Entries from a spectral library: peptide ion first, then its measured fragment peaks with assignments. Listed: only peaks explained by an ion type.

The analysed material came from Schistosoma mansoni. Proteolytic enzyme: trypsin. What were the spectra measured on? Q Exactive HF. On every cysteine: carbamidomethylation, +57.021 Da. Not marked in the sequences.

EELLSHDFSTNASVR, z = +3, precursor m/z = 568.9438
120.080	27	immonium F
158.092	17	y1-17
175.118	100	y1
231.097	16	a2
241.082	19	b2-18
340.125	13	int. SHD
361.219	13	y3
432.256	32	y4
529.274	12	y5-17
546.301	55	y5
647.345	23	y6
734.377	15	y7
824.370	57	b7
881.449	31	y8
996.472	44	y9
Posterior probability: 99%

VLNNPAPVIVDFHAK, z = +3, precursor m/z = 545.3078
120.081	46	immonium F
129.102	60	y1-18
130.086	30	y1-17
147.113	42	y1
185.165	53	a2
213.159	20	b2
441.244	49	b4
502.278	38	y4
521.270	10	b5-17
617.303	60	y5
716.375	68	y6
829.455	66	y7
928.526	11	y8
1025.576	100	y9
Posterior probability: 99%

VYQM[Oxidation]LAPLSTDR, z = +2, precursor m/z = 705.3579
101.071	10	immonium Q
136.076	32	immonium Y
175.118	16	y1
235.143	15	a2
261.127	2	int. M[Oxidation]L
263.139	6	b2
276.101	4	int. QM[Oxidation]
292.128	10	int. YQ
332.163	3	int. M[Oxidation]LA
389.184	2	int. QM[Oxidation]L
391.196	12	b3
439.162	4	int. YQM[Oxidation]
478.225	5	y4
514.250	2	int. PLSTD
538.232	2	b4
591.309	2	y5
670.344	2	y6-18
688.360	100	y6
741.385	3	y7-18
759.398	55	y7
872.481	41	y8
955.517	33	y9-64
1019.518	15	b9
1083.579	9	y10-64
1147.570	4	y10
Posterior probability: 99%

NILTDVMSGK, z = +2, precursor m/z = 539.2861
130.086	6	y1-17
147.113	18	y1
200.139	90	a2
204.134	5	y2
228.134	21	b2
291.165	13	y3
330.165	6	int. LTD
422.206	10	y4
521.276	10	y5
737.350	37	y7
850.429	100	y8
Posterior probability: 90%